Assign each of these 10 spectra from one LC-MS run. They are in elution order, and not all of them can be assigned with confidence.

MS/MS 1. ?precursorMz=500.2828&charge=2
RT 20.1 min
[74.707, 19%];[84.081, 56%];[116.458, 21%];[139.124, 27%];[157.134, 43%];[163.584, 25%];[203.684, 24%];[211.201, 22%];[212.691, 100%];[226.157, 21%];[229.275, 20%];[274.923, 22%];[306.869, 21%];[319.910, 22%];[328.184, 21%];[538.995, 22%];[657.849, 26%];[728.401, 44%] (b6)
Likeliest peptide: TK(ac)LTQNPR
Confidence in the match: about even
Also possible: none in contention

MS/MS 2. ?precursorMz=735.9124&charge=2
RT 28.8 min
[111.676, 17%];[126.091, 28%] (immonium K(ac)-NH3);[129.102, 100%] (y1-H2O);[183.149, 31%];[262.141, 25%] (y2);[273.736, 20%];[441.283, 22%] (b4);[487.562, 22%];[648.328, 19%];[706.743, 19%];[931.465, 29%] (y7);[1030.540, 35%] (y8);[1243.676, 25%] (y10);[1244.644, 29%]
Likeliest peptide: KVNVVEQEK(ac)IDK
Confidence in the match: highly likely
Also possible: none in contention
Chemical formula: C64H111N17O22 | Error: +0.9 ppm

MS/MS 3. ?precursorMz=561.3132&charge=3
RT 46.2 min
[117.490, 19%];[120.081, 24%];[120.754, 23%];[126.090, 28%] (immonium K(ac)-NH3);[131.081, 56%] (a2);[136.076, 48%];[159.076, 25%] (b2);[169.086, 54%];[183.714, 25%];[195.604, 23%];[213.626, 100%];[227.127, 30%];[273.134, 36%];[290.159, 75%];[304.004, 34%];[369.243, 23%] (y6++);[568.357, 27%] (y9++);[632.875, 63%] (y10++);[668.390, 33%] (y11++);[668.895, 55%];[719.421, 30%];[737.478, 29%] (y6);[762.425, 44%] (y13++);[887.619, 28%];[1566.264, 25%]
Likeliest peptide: SASTAEEK(ac)VPVIRPR
Confidence in the match: highly likely
Also possible: none in contention
Chemical formula: C72H124N22O24 | Error: +1.1 ppm

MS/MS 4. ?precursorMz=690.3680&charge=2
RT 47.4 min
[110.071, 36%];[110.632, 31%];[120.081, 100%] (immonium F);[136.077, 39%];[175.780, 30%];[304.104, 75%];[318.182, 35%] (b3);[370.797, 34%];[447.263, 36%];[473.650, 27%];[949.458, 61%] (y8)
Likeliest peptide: LGFITNNSSK(ac)TR
Confidence in the match: about even
Also possible: none in contention

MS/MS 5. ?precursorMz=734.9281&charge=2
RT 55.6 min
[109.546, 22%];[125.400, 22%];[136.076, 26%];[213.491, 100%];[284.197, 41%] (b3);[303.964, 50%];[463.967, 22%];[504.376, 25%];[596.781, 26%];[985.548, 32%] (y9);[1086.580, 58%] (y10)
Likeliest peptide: IVAVTGAEAQK(ac)ALR
Confidence in the match: about even
Also possible: none in contention

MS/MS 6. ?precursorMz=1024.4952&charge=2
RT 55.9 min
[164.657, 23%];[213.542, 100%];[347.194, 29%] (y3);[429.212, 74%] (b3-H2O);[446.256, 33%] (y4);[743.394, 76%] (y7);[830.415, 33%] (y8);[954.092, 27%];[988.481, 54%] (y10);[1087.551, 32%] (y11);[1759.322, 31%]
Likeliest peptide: EFK(ac)EAGEQVASSPAEVAEK
Confidence in the match: highly likely
Also possible: none in contention
Chemical formula: C88H138N22O34 | Error: +0.6 ppm

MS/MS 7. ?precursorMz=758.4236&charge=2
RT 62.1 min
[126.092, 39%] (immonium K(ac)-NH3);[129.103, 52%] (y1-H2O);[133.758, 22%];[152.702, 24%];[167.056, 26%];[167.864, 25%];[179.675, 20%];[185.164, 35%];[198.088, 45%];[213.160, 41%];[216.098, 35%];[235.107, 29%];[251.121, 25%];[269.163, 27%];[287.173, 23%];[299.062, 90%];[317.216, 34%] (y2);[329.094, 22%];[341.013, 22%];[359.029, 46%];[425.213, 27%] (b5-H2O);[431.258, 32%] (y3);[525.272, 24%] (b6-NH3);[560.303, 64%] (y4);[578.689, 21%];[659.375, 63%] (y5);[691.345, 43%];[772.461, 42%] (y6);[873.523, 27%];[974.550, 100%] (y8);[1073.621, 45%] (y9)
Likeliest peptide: AGVNTVTTLVENK(ac)K
Confidence in the match: highly likely
Also possible: none in contention
Chemical formula: C65H114N18O23 | Error: +1.5 ppm

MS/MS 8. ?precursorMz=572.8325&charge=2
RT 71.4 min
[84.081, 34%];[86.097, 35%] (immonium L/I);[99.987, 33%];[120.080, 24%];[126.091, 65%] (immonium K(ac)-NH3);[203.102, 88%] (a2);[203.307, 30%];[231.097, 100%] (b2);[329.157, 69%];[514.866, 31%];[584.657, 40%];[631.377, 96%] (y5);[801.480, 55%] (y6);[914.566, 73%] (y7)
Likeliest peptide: TELK(ac)ELLTR
Confidence in the match: highly likely
Also possible: none in contention
Chemical formula: C50H89N13O17 | Error: +0.4 ppm

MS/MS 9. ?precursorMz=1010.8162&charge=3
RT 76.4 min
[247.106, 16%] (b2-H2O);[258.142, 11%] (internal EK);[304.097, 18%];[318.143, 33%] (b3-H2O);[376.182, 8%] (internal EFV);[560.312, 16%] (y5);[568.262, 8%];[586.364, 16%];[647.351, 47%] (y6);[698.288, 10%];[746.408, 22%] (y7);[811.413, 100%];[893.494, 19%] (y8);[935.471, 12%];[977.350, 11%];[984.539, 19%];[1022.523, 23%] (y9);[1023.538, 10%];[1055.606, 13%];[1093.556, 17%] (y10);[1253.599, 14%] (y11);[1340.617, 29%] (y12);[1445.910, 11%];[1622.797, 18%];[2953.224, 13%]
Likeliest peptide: YTALVDQEEKEDVK(ac)SC(cam)AEFVSGSQLR
Confidence in the match: about even
Also possible: YTALVDQEEK(ac)EDVKSC(cam)AEFVSGSQLR, about even
Same sequence; the site is what is uncertain.

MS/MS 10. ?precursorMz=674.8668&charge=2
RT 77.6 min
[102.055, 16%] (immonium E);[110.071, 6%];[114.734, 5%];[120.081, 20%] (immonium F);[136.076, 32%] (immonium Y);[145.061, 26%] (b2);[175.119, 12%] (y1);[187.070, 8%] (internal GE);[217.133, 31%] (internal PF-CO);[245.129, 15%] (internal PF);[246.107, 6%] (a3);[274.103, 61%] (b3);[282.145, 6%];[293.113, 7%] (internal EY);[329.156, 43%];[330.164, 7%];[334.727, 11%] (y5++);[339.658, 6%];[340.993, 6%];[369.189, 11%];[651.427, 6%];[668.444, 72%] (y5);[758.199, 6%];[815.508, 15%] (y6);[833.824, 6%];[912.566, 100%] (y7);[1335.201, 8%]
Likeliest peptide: SGEYPFPLIK(ac)R
Confidence in the match: almost certain
Also possible: none in contention
Chemical formula: C64H97N15O17 | Error: +0.3 ppm

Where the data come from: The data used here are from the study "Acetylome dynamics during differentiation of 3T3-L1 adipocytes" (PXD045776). The sample originates from Mus musculus. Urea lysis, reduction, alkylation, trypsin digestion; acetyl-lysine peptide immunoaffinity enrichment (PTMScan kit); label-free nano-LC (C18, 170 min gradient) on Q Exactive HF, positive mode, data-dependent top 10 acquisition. The proteins were cleaved with trypsin. The data come from Q Exactive HF.